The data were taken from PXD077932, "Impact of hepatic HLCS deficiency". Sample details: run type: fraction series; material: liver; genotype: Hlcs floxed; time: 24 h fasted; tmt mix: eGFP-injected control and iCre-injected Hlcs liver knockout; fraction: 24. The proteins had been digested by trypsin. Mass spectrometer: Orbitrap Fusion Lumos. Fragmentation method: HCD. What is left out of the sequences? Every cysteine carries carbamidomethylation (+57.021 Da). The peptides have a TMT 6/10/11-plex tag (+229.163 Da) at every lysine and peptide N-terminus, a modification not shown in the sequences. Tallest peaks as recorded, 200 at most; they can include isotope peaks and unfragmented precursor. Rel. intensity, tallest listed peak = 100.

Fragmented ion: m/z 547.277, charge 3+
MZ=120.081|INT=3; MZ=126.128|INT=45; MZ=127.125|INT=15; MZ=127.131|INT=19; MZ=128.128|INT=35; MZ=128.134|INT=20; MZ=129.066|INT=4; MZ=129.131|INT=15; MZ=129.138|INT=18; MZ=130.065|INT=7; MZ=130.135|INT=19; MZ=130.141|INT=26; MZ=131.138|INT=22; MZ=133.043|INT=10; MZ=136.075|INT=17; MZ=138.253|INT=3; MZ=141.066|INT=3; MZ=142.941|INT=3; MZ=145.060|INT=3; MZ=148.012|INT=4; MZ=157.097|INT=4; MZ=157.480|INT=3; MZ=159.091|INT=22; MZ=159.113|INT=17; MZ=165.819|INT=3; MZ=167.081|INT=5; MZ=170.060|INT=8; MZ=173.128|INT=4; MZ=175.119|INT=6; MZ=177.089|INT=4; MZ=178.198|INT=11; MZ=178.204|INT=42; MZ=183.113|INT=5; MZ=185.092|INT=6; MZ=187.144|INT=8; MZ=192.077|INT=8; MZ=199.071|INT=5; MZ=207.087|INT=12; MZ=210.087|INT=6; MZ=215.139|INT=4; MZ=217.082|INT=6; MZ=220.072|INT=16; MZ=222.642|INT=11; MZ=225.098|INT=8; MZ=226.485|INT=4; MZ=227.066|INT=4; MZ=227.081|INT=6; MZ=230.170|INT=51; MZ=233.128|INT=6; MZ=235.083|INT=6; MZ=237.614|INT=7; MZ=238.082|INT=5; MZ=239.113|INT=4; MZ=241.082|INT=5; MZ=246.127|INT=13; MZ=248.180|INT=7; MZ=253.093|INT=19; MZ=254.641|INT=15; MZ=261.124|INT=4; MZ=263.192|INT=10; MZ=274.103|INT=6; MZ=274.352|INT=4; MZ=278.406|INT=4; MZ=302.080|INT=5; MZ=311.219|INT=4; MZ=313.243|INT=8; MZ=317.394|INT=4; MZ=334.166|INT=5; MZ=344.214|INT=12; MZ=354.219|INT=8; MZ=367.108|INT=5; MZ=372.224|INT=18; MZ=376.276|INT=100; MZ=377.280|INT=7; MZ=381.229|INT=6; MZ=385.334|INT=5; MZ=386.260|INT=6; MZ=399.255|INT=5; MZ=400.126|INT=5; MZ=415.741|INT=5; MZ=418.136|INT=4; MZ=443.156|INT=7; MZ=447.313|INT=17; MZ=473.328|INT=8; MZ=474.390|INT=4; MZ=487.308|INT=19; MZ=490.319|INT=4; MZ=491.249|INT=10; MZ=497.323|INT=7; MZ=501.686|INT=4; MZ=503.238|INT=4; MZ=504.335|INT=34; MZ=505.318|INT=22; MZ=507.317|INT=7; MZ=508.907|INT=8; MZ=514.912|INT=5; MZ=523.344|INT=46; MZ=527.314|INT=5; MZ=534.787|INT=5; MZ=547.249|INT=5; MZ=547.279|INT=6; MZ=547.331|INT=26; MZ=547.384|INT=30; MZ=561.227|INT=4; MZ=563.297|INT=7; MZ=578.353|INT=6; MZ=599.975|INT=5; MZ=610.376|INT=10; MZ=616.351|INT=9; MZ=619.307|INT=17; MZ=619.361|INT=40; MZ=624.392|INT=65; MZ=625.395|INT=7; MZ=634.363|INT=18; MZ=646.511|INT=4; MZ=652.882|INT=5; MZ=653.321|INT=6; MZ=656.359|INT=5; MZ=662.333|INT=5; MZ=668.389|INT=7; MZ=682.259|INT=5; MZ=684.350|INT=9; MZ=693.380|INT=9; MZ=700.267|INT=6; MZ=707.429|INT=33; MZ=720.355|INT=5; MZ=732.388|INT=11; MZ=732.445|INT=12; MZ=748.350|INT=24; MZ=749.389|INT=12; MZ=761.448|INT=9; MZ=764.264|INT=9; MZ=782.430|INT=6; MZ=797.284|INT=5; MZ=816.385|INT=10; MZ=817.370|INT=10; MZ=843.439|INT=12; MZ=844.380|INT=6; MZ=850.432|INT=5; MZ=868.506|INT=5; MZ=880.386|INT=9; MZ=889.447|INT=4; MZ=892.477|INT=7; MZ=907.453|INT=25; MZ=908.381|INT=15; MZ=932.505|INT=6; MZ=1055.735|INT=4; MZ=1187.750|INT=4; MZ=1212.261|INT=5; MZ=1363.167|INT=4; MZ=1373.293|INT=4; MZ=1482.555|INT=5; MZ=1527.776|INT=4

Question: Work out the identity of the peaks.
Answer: y1 +K = 376.28, y2 +Q = 504.34, y3 +D = 619.36, y4 +I = 732.45, y5 +C = 892.48, b1 +N = 344.21, b2 +M[Oxidation] = 491.25, b3 +Q = 619.31, b4 +E = 748.35, b5 +C = 908.38, y2-NH3 = 487.31, b4-CH4SO = 684.35, b5-CH4SO = 844.38, a4 = 720.36, a5 = 880.39, precursor^3+ = 547.28, QEC-H2O internal = 400.13, QEC internal = 418.14, immonium C(cam) = 133.04, intact tag = 230.17, tag reporter = 126.13, tag reporter = 127.13, tag reporter = 127.13, tag reporter = 128.13, tag reporter = 128.13, tag reporter = 129.13, tag reporter = 129.14, tag reporter = 130.14, tag reporter = 130.14, tag reporter = 131.14, y1 isotope = 377.28

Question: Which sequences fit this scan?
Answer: NM[Oxidation]QECIDQK
Posterior probability: 0.99

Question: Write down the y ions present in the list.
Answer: y1, y2, y3, y4 and y5.

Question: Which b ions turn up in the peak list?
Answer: b1, b2, b3, b4 and b5.

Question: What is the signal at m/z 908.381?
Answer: The ion b5 accounts for m/z 908.381: the first 5 residues (NMQEC), charge 1+.